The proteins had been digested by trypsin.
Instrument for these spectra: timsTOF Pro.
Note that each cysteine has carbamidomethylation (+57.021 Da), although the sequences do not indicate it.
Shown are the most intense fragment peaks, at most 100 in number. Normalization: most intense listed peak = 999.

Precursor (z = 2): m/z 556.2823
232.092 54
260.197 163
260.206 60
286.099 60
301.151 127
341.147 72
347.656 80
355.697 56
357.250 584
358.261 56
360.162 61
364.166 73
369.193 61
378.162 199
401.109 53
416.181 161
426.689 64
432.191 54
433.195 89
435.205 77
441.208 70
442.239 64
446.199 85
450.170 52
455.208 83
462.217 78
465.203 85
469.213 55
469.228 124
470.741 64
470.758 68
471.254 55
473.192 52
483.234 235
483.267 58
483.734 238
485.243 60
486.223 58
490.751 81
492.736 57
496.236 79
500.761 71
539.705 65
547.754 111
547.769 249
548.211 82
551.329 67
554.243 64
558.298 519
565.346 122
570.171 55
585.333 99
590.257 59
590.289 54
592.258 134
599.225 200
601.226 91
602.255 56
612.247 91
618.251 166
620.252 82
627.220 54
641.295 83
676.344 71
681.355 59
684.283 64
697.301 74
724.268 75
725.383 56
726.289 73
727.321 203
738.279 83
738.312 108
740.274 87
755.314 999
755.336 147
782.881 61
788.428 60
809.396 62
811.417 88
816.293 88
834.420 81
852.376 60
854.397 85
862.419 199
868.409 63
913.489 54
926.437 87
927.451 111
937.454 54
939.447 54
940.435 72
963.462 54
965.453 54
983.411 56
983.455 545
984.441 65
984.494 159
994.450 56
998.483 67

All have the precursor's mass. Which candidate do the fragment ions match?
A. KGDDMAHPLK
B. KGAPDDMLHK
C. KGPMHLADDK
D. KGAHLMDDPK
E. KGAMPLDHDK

A
How many b and y ions match? 15 for A, 4 for B, 4 for C, 5 for D and 4 for E.

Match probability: 99%
Peak annotations: 260.197 -> y2, 301.151 -> b3, 357.250 -> y3, 378.162 -> b7++, 416.181 -> b4, 426.689 -> b8++, 455.208 -> y8-NH3++, 483.234 -> b9++, 483.734 -> b9++ isotope, 547.769 -> precursor-NH3++, 565.346 -> y5, 590.257 -> a6, 601.226 -> b6-NH3, 618.251 -> b6, 727.321 -> a7, 738.279 -> b7-NH3, 755.314 -> b7, 811.417 -> y7, 852.376 -> b8, 926.437 -> y8, 937.454 -> a9, 965.453 -> b9, 983.455 -> y9